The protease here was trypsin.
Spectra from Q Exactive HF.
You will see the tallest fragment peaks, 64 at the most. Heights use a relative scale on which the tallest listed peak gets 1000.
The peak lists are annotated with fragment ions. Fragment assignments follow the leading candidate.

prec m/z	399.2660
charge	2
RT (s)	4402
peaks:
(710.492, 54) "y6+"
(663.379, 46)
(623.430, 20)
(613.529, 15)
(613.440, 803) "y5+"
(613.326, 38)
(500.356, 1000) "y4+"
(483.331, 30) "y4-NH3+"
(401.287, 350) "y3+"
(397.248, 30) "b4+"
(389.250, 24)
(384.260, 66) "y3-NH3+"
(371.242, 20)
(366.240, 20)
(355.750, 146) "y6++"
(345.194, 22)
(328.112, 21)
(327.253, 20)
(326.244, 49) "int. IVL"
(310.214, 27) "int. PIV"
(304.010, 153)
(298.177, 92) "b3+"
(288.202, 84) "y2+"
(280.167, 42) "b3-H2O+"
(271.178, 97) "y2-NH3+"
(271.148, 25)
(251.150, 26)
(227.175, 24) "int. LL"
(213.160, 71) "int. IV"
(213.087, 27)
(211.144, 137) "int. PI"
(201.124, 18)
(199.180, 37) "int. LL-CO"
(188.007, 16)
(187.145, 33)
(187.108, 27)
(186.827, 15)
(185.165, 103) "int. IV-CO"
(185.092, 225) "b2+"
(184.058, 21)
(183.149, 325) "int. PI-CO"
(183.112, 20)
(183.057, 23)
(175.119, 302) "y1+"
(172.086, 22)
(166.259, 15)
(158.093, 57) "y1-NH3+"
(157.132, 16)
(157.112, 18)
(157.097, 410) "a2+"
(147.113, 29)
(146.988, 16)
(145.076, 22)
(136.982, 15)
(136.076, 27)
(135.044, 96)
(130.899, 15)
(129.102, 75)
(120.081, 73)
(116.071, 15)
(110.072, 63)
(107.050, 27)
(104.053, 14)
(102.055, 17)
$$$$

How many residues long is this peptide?
Residues: 7.

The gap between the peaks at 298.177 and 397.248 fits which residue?
Taking the difference yields 99.071, in agreement with valine (V), residue mass 99.068.

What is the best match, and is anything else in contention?
SPIVLLR
Confidence: confident

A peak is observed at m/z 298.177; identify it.
The signal at m/z 298.177 corresponds to b3+, namely the first 3 residues (SPI), charge 1+.

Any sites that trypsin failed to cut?
Missed sites: 0.

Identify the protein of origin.
tRNA threonylcarbamoyladenosine biosynthesis protein TsaE (HCBAA847_0097, A0AAI8MLX3), residues 25 to 31.

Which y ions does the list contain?
y1, y2, y3, y4, y5 and y6.